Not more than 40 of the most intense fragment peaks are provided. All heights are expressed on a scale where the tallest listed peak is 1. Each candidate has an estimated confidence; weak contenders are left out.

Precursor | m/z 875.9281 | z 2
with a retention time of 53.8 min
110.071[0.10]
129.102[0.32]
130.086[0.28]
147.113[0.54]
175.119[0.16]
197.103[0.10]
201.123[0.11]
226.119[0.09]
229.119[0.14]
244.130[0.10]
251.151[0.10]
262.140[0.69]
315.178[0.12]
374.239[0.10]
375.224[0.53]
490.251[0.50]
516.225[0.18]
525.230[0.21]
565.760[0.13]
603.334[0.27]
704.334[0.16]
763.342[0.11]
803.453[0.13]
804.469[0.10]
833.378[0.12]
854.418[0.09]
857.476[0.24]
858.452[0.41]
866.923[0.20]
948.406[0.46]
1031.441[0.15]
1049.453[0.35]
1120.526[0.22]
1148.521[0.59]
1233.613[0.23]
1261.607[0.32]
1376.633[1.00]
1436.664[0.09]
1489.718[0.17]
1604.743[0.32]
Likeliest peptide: GRTPYEEDTVIDLDK
Assignment confidence: 99%
Molecular formula: C75H119N19O29; Theoretical neutral mass: 1749.8421 Da; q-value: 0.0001; Protein: Nickel-dependent hydrogenase large subunit (GQ588_03000, A0A857DEJ3); Taxon: Dehalobacter restrictus; Observed mass: 1749.842 Da
Peak labels: 1376.633 -> b12; 262.140 -> y2; 1148.521 -> b10; 147.113 -> y1; 375.224 -> y3; 490.251 -> y4; 948.406 -> b8; 1049.453 -> b9; 129.102 -> y1-H2O; 1261.607 -> b11; 1604.743 -> b14; 130.086 -> y1-NH3; 603.334 -> y5; 1233.613 -> a11; 1120.526 -> a10; 525.230 -> b9++; 866.923 -> prec-H2O++; 516.225 -> b9-H2O++; 1489.718 -> b13; 704.334 -> b6; 1031.441 -> b9-H2O; 229.119 -> int. ID; 565.760 -> b10-H2O++; 803.453 -> y7; 833.378 -> b7; 315.178 -> b3; 201.123 -> int. TV; 197.103 -> b2-NH3; 244.130 -> y2-H2O

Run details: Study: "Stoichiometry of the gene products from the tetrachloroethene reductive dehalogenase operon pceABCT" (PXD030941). Species: Dehalobacter restrictus. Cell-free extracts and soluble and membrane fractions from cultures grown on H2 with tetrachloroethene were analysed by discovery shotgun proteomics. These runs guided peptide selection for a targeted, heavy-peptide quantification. The sample was digested using trypsin. Fragmentation was carried out by HCD, with Orbitrap Exploris 480 as the instrument.